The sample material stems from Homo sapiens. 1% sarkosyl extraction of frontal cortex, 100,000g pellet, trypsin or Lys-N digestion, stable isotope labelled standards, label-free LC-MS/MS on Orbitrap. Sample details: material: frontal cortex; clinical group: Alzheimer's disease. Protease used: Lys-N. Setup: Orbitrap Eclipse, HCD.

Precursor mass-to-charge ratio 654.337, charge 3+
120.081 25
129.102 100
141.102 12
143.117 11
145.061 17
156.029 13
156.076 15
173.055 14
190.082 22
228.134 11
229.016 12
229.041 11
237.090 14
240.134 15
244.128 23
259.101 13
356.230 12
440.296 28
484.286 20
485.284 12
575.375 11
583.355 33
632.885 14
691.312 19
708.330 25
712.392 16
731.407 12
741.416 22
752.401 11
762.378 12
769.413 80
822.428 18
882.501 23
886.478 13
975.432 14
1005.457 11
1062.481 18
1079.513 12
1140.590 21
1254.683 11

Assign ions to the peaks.
y2 190.082, y6 708.330, y10 1079.513, b3 356.230, b4 484.286, b5 583.355, b6 712.392, b7 769.413, b8 882.501, b11 1140.590, b15²⁺ 822.428, b16²⁺ 886.478, y2-NH3 173.055, y6-NH3 691.312, y10-NH3 1062.481, b2-NH3 240.134, b2-H2O²⁺ 120.081, b7-NH3 752.401, internal SG 145.061, internal QV 228.134, internal SGN 259.101

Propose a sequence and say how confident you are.
1) KQVQVEGLSGNIKFDQNG | 0.99

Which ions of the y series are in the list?
y2, y6 and y10.

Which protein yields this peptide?
Glutamate receptor 2 (GRIA2, P42262), residues 349 to 366.

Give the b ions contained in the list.
b3, b4, b5, b6, b7, b8, b11, b15 and b16.